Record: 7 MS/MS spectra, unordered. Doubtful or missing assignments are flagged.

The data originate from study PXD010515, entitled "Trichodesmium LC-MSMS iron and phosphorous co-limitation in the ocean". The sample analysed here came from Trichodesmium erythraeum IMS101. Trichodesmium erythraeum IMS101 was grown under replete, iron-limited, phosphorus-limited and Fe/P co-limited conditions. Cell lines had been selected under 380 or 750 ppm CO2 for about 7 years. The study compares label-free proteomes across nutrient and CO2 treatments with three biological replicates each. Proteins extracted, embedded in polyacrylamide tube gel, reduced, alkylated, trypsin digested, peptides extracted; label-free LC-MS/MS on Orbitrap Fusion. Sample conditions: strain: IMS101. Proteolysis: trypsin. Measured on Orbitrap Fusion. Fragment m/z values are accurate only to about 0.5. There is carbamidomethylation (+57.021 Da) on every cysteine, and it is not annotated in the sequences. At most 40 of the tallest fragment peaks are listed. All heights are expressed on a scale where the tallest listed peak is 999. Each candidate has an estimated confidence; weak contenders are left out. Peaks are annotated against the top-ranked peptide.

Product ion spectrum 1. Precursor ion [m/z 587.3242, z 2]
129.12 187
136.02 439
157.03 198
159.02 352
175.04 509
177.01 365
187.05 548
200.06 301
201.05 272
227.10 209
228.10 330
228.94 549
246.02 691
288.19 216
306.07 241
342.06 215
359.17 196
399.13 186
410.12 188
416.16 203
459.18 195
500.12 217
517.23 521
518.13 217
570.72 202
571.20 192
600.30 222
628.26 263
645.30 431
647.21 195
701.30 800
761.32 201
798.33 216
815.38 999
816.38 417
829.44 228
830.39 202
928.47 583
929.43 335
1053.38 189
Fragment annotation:
mz,ion
175.04,y1
288.19,y2
416.16,y3
517.23,y4
701.30,y6
815.38,y7
928.47,y8
246.02,b2
359.17,b3
157.03,y1-18
500.12,y4-17
571.20,y5-17
798.33,y7-17
228.10,b2-18
228.94,b2-17
342.06,b3-17
399.13,y3-17 or y7-18(2+)
518.13,y4 M+1
816.38,y7 M+1
929.43,y8 M+1
Sequence: MNLNLATQLR (confident, 99%)
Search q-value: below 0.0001

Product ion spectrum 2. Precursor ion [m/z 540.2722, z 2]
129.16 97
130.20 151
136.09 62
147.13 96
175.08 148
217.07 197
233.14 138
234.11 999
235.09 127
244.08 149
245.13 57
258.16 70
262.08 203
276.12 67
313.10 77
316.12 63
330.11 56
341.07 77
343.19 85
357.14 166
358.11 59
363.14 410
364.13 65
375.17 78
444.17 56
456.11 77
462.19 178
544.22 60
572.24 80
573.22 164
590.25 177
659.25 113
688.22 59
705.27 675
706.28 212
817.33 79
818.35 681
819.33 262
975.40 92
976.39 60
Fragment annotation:
mz,ion
147.13,y1
276.12,y2
363.14,y3
462.19,y4
590.25,y5
705.27,y6
818.35,y7
262.08,b2
375.17,b3
258.16,y2-18
444.17,y4-18
572.24,y5-18
573.22,y5-17
688.22,y6-17
244.08,b2-18
357.14,b3-18
234.11,a2
364.13,y3 M+1
706.28,y6 M+1
819.33,y7 M+1
Sequence: NFIDQVSEK (confident, 99%)
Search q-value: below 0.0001

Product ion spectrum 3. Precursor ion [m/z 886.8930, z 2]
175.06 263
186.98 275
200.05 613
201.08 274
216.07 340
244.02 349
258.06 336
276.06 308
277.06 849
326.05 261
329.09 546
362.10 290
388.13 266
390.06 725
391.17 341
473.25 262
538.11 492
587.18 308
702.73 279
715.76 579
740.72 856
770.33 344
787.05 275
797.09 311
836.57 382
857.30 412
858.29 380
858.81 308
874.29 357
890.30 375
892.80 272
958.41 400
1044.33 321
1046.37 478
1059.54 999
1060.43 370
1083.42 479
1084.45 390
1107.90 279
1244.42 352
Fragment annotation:
mz,ion
276.06,y2
391.17,y3
538.11,y4
770.33,y6
857.30,y7
1244.42,y10
388.13,a5
Sequence: ATGGEINSWSTMFDEK (fairly confident, 90%)
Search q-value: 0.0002

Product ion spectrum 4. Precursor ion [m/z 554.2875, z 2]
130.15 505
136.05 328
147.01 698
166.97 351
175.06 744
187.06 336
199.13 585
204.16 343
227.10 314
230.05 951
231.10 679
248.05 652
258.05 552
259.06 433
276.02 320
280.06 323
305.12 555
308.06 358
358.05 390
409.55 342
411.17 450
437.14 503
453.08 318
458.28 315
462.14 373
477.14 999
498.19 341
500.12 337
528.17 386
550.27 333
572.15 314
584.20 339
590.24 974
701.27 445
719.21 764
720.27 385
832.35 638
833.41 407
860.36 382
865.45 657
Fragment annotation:
mz,ion
147.01,y1
204.16,y2
305.12,y3
477.14,y5
590.24,y6
719.21,y7
832.35,y8
276.02,b2
258.05,b2-18
248.05,a2
720.27,y7 M+1
833.41,y8 M+1
Sequence: QFIEIGDTGK (confident, 99%)
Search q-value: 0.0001

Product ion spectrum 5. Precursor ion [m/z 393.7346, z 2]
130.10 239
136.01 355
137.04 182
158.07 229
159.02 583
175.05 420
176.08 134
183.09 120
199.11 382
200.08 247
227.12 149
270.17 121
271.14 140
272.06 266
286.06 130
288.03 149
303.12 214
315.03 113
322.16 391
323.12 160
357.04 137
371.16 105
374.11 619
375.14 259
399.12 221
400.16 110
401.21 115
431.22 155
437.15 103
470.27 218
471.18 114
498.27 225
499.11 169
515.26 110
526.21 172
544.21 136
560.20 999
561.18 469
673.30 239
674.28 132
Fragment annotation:
mz,ion
175.05,y1
303.12,y3
374.11,y4
560.20,y5
673.30,y6
227.12,b2
158.07,y1-17
286.06,y3-17
199.11,a2
159.02,imm(W)
561.18,y5 M+1
674.28,y6 M+1
Sequence: LLWAGAR (confident, 98%)
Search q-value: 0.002

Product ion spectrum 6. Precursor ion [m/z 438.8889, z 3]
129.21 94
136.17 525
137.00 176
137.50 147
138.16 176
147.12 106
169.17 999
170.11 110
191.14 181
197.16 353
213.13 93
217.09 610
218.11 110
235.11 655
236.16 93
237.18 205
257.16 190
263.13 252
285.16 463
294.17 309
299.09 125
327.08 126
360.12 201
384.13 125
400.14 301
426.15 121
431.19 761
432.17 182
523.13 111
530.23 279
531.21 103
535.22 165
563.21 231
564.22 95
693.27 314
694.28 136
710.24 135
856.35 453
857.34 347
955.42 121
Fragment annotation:
mz,ion
147.12,y1
294.17,y2
431.19,y3
530.23,y4
693.27,y5
856.35,y6
955.42,y7
263.13,b2
360.12,b3
235.11,a2
384.13,b6-18(2+) or y9-18(3+)
136.17,imm(Y)
432.17,y3 M+1
531.21,y4 M+1
694.28,y5 M+1
Sequence: FDPVYYVHFK (confident, 99%)
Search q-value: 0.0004

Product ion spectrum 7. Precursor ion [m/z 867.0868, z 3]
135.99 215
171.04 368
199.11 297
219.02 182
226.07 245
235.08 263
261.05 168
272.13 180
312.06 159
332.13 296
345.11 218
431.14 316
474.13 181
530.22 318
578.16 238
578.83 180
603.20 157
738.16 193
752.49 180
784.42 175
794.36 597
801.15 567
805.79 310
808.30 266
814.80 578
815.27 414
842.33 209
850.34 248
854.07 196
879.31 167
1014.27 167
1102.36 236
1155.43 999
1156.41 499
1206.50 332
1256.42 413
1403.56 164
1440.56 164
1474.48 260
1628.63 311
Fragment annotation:
mz,ion
842.33,y7
1014.27,y9
1474.48,y13
738.16,y13(2+)
1256.42,b10
879.31,b15(2+)
272.13,y2-17
784.42,b13-18(2+)
Sequence: IVLQEEQWVMELSGDTSHLDNR (tentative, 60%)